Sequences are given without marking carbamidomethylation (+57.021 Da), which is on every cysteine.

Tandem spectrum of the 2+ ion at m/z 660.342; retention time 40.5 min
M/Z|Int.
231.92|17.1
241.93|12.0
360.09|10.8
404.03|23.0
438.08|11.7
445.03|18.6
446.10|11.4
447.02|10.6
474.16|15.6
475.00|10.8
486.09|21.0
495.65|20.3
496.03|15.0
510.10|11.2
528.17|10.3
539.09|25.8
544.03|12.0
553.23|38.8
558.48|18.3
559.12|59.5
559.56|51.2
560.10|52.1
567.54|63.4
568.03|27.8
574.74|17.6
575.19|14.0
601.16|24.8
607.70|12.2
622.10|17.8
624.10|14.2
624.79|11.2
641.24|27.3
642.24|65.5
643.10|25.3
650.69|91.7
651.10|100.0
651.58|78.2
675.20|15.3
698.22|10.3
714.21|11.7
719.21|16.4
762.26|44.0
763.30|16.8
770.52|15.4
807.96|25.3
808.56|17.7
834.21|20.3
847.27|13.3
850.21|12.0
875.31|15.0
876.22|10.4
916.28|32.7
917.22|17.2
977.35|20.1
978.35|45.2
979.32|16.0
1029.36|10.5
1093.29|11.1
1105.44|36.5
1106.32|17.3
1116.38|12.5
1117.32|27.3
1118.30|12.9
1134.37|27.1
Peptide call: TLDDLSDLSGKR
Certainty: 50%
Also possible: TIDDLSDLSGKR (confidence 50%)
The sequence fits with Ile and with Leu.
Measured neutral mass: 1318.669 Da
Identified fragments (first sequence): 360.09: y3; 445.03: b4; 495.65: y9^2; 553.23: y10^2; 651.10: precursor-18^2; 675.20: y6; 762.26: y7; 763.30: y7+i; 875.31: y8; 876.22: y8+i; 1105.44: y10; 1106.32: y10+i

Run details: Sample origin: Rhizobium cf. leguminosarum. Experimental condition: material: whole cell lysate; treatment: sulfoquinovose. The protein sample was treated with trypsin for digestion. Tandem mass spectra were obtained on LTQ Orbitrap Elite by means of CID fragmentation. The fragment scans are low resolution (about ±0.5 m/z).